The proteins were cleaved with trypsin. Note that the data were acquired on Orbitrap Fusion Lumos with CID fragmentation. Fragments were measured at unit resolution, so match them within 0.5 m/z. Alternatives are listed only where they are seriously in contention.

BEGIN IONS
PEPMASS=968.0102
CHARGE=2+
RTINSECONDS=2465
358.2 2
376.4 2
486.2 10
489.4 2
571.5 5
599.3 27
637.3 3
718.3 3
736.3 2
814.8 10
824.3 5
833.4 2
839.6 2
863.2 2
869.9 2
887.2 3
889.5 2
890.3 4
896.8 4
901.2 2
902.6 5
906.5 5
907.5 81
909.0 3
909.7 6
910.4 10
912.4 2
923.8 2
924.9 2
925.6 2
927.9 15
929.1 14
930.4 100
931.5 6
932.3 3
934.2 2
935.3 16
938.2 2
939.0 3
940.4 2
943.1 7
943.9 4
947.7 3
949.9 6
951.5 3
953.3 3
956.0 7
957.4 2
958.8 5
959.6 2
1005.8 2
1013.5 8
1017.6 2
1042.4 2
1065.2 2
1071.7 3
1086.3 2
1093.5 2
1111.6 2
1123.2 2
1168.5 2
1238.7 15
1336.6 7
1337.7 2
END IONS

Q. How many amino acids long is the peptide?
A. It has 12 residues.

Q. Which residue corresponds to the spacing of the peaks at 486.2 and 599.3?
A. They sit 113.1 apart, and that matches leucine or isoleucine (L/I) (residue mass 113.1).

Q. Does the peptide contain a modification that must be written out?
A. Yes; a TMT 6/10/11-plex tag on the N-terminus, phosphorylation on T6, carbamidomethylation on C10 and a TMT 6/10/11-plex tag on K12.

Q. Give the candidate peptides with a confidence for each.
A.
  (+229.16)-QQLPQT(+79.97)PPSC(+57.02)LK(+229.16), secure, 98%

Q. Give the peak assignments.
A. 486.2 = b2 | 599.3 = b3 | 718.3 = y4-H2O | 824.3 = b5 | 833.4 = y5 | 907.5 = b6-H3PO4 | 912.4 = y6-H2O | 930.4 = y6 | 931.5 = y6+i | 1013.5 = y7-H3PO4 | 1093.5 = y7-H2O | 1238.7 = y9-H3PO4 | 1336.6 = y9 | 1337.7 = y9+i